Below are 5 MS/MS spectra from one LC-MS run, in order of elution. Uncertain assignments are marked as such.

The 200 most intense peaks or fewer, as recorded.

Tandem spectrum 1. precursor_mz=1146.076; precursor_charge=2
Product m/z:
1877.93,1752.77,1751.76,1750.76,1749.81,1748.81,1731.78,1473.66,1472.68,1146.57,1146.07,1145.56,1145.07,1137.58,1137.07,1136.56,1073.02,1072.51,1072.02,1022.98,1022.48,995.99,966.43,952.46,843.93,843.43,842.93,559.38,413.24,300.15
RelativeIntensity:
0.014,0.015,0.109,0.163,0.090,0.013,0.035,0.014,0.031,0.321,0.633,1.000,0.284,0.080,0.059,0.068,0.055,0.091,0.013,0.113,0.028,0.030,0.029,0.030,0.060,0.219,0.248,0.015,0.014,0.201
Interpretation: DAIIKFEGC(+57.02)YHGHSDSLLVK isolated at M+2
ID confidence: 90%
Runners-up: -
Mods: carbamidomethylation on C9
Chemical formula: C102H157N27O31S
Monoisotopic mass: 2288.1260 Da
Fragment matches: 1145.56 = precursor^2 M+1; 1146.07 = precursor^2 M+2; 1146.57 = precursor^2 M+3; 1145.07 = precursor^2; 300.15 = b3; 1022.98 = b18^2 M+1; 1749.81 = y15 M+1; 1136.56 = precursor-17^2; 1137.07 = precursor-17^2 M+1; 1731.78 = y15-17; 1472.68 = y13; 1022.48 = b18^2; 559.38 = y5; 413.24 = b4; 1072.02 = b19^2; 1748.81 = y15

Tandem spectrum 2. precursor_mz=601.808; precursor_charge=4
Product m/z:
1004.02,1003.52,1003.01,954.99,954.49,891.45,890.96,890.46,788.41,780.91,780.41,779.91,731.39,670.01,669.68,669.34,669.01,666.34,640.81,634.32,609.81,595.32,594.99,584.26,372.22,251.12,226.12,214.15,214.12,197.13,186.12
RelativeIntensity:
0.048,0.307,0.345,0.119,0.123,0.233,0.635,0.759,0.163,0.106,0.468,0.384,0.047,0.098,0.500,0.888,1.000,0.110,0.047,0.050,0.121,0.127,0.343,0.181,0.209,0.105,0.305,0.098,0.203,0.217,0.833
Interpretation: NVANPQGFGEGKEREIFNQIR isolated at M+1
ID confidence: 85%
Runners-up: -
Mods: none
Chemical formula: C104H163N33O33
Monoisotopic mass: 2402.2091 Da
Fragment matches: 669.01 = y17^3; 669.34 = y17^3 M+1; 186.12 = a2; 890.46 = y15^2; 890.96 = y15^2 M+1; 669.68 = y17^3 M+2; 1003.01 = y17^2; 1003.52 = y17^2 M+1; 226.12 = internal PQ; 891.45 = y15^2 M+2; 214.12 = b2; 788.41 = y13^2; 954.49 = y16^2; 954.99 = y16^2 M+1; 670.01 = y17^3 M+3; 1004.02 = y17^2 M+2

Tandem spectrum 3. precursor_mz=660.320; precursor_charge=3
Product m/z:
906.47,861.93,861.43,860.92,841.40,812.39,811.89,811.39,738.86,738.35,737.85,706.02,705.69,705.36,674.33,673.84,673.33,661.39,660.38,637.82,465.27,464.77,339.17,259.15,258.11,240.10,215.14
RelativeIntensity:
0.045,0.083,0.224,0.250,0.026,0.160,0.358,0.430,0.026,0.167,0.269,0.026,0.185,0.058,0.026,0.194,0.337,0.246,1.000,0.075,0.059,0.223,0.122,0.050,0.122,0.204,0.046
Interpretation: EQVFEAC(+57.02)ADGLRELQGR isolated at M+1
ID confidence: 90%
Runners-up: -
Mods: carbamidomethylation on C7
Chemical formula: C82H132N26O29S
Monoisotopic mass: 1976.9374 Da
Fragment matches: 811.39 = y14^2; 811.89 = y14^2 M+1; 673.33 = y12^2; 737.85 = y13^2; 860.92 = y15^2; 861.43 = y15^2 M+1; 464.77 = y8^2; 240.10 = b2-18; 673.84 = y12^2 M+1; 738.35 = y13^2 M+1; 812.39 = y14^2 M+2; 258.11 = b2; 339.17 = b3-18; 861.93 = y15^2 M+2; 637.82 = y11^2; 465.27 = y8^2 M+1; 738.86 = y13^2 M+2; 674.33 = y12^2 M+2

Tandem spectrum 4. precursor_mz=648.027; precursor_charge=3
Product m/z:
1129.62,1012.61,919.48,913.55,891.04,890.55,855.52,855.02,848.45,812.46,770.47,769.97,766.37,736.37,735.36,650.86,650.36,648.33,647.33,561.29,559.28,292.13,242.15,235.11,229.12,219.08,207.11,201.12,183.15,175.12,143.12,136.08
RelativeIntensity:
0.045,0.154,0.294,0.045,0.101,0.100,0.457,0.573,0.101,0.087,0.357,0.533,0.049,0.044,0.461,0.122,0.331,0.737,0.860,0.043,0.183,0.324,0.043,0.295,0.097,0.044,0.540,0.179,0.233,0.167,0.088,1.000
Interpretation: VETLQLQPLAISSELSGR isolated at M+1
ID confidence: 90%
Runners-up: -
Mods: none
Chemical formula: C84H145N23O29
Monoisotopic mass: 1940.0579 Da
Fragment matches: 735.36 = y7; 919.48 = y9; 201.12 = a2; 175.12 = y1; 848.45 = y8; 229.12 = b2; 812.46 = b7; 1129.62 = y11; 736.37 = y7 M+1; 561.29 = y5

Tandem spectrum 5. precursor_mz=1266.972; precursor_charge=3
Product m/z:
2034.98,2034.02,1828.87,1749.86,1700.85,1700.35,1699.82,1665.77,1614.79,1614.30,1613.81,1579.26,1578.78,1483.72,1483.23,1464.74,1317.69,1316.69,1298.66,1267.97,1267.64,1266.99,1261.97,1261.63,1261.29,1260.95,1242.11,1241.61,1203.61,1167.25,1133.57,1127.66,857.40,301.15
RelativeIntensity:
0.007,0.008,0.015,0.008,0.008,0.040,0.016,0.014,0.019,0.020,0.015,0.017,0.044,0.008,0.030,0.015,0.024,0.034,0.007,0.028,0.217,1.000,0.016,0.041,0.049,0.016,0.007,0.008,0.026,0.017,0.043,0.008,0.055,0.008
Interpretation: GSGVVTAADIQLDHDVEIVNPDHVIANLASNGALNMK isolated at M+1
ID confidence: 40%
Runners-up: GSGVVTAADIQ(+0.98)LDHDVEIVNPDHVIANLASNGALNMK [10%]
Fragment matches (first sequence): 1578.78 = b16; 1316.69 = y13; 1203.61 = y12; 1317.69 = y13 M+1; 1614.30 = y30^2 M+1; 1614.79 = y30^2 M+2; 1613.81 = y30^2; 301.15 = b4; 1241.61 = b24^2; 2034.02 = b20; 1242.11 = b24^2 M+1

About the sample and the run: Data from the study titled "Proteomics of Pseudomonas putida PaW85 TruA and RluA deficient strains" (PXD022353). Sample from Pseudomonas putida KT2440. Sample details: strain: PaW85 (KT2440 isogenic); material: whole cells; genotype: rluA deletion; medium: M9 glucose + casamino acids; time: mid-log phase. Enzyme used for proteolysis: trypsin. MS instrument: LTQ Orbitrap XL.